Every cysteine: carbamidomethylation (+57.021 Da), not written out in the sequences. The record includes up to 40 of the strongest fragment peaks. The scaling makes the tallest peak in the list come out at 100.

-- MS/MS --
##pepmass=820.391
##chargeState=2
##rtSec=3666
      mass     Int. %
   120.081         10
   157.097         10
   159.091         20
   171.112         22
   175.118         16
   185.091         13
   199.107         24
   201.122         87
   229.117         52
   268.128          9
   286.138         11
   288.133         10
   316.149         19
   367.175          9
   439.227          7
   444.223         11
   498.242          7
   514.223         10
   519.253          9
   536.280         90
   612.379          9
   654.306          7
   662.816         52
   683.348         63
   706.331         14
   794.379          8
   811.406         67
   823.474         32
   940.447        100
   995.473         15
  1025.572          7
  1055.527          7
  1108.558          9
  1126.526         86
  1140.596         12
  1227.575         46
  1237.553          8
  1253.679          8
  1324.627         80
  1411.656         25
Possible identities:
1. DISPTWEQFPTYR (confidence 0.99)
Formula: C76H106N18O23
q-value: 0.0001
Source protein: NADH dehydrogenase [ubiquinone] iron-sulfur protein 3, mitochondrial (LOC116300973, A0A6P8IGI9)
Location: 235-247
Neutral mass: 1638.767 Da
Peptide ends: one end was not made by the enzyme
Annotated peaks:
120.08,imm(F)
157.10,internal SP-CO
159.09,imm(W)
171.11,internal PT-CO
175.12,y1
185.09,internal SP
199.11,internal PT
201.12,a2
229.12,b2
268.13,internal SPT-H2O
286.14,internal SPT
288.13,internal TW
316.15,b3
439.23,y3
519.25,y4-NH3
536.28,y4
654.31,y10-NH3(2+)
662.82,y10(2+)
683.35,y5
706.33,y11(2+)
794.38,y6-NH3
811.41,y6
940.45,y7
1126.53,y8
1227.58,y9
1324.63,y10
1411.66,y11

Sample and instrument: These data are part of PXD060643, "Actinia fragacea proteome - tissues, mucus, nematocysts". Taxonomy: Actinia fragacea. Experimental condition: extract: SDT buffer protein extract, trypsin digest. The protease here was trypsin. Instrument: Q Exactive HF, HCD.